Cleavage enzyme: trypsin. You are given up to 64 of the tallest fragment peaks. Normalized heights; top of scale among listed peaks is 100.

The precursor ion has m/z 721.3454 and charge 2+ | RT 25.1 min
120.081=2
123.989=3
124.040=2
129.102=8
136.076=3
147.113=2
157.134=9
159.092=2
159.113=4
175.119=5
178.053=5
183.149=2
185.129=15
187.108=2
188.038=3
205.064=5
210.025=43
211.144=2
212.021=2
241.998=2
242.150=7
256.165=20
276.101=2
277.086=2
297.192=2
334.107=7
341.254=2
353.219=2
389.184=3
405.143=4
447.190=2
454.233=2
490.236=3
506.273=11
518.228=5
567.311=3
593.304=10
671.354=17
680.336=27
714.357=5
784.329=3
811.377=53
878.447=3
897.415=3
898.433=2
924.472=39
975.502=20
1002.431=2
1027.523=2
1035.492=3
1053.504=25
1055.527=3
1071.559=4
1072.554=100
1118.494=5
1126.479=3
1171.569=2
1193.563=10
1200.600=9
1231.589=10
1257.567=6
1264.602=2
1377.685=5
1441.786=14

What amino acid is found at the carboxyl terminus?
R = arginine.

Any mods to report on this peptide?
Yes, the peptide carries oxidation on M4.

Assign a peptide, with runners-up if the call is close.
LAGM[Oxidation]EIMSSPSFR
Est. probability: 99%

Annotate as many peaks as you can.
[(175.12, "y1"), (506.27, "y4"), (593.30, "y5"), (680.34, "y6"), (811.38, "y7"), (1053.50, "y9"), (1257.57, "y11"), (185.13, "b2"), (242.15, "b3"), (389.18, "b4"), (518.23, "b5"), (1035.49, "y9-H2O"), (1193.56, "y11-CH4SO"), (1264.60, "y12-CH4SO"), (454.23, "b5-CH4SO"), (567.31, "b6-CH4SO"), (157.13, "a2"), (490.24, "a5"), (276.10, "internal-AGM[Oxidation]"), (334.11, "internal-GM[Oxidation]E"), (405.14, "internal-AGM[Oxidation]E"), (447.19, "internal-GM[Oxidation]EI"), (120.08, "immonium F")]

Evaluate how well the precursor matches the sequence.
The theoretical value, m/z 721.3443, yields a relative error of +1.5 ppm.

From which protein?
HAM1-like N-terminal domain-containing protein (ACA1_113500, L8H497), residues 113 to 125.

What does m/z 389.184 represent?
m/z 389.184 is due to b4, that is, the first 4 residues (LAGM), charge 1+.

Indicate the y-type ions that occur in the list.
y1, y4, y5, y6, y7, y9 and y11.